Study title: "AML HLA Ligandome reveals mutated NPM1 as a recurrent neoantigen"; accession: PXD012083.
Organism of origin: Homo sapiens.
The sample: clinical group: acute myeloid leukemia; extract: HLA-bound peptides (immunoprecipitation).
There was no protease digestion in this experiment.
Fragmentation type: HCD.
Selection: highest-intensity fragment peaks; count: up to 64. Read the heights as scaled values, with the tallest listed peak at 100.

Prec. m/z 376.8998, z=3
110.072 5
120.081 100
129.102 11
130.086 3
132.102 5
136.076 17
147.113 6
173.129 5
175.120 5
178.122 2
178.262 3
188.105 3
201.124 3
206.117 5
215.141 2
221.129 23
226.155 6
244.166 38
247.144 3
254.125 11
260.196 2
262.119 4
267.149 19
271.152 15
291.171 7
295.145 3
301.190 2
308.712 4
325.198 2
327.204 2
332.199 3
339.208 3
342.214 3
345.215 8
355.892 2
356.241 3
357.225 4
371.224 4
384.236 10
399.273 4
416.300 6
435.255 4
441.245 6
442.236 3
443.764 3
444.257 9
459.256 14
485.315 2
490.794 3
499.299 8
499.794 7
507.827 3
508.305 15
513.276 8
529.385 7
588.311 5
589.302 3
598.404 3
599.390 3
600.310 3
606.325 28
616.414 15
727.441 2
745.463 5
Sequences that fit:
1. NRLESLRKL, probability 99%
Modifications: none; Mass error: +0.1 ppm; Bonds covered: 8 of 8; From protein: Kinetochore protein NDC80 homolog (NDC80, O14777); Location: 291-299
Interpreted peaks:
y1 132.10
b2-17 254.13
y2 260.20
b2 271.15
y5^2 308.71
a3 356.24
SLR internal 357.23
precursor-17^3 371.22
b3 384.24
y3-17 399.27
y3 416.30
b7^2 435.26
b8-17^2 490.79
b8^2 499.30
y8^2 507.83
b4 513.28
y4 529.39
y5-18 598.40
y5-17 599.39
b5 600.31
y5 616.41
y6-18 727.44
y6 745.46